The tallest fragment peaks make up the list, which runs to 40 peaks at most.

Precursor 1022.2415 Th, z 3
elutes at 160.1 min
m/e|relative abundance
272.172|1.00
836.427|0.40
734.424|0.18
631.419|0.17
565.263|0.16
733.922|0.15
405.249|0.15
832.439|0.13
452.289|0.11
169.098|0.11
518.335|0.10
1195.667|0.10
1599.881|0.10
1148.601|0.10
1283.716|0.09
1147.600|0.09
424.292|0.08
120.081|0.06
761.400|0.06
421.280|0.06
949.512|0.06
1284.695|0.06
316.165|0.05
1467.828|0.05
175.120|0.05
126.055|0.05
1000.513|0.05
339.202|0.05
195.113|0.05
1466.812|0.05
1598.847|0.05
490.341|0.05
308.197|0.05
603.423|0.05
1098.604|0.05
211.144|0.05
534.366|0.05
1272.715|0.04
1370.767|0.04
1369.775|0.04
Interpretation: GPALLPPPPQMLAPAFPPPLLLPPPTGDPR
Match probability: 90%
Mods: none
Formula: C147H230N34O35S
Calculated mass: 3063.6984 Da
Bonds covered: 10 of 29
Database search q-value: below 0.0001
Source protein: Proline-rich protein PRCC (PRCC, Q92733)
Position in protein: 47-76
Residues whose order the peaks leave open: G1-L4, P6-A13, P14-F16, P19-L21, P23-D28
Interpreted peaks: imm. F 120.081 | PA internal 169.098 | y_1 175.120 | PP internal 195.113 | LP internal 211.144 | y_2 272.172 | LPP internal 308.197 | PAF internal 316.165 | b_4 339.202 | LPPP internal 405.249 | LLPP internal 421.280 | a_5 424.292 | b_5 452.289 | PPPLL internal 518.335 | PPLLL internal 534.366 | PPPTGD internal 565.263 | PPPLLL internal 631.419 | y_14++ 733.922 | y_14++ isotope 734.424 | y_8 836.427 | y_9 949.512 | b_12-NH3 1195.667 | y_12 1272.715 | b_13 1283.716 | y_13 1369.775 | y_13 isotope 1370.767 | y_14 1466.812 | b_16 1598.847

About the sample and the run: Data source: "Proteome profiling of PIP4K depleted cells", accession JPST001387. This sample is of Homo sapiens origin. Recorded for this sample: strain: U2OS; material: cells. The protease here was trypsin. Analysis was carried out on Q Exactive.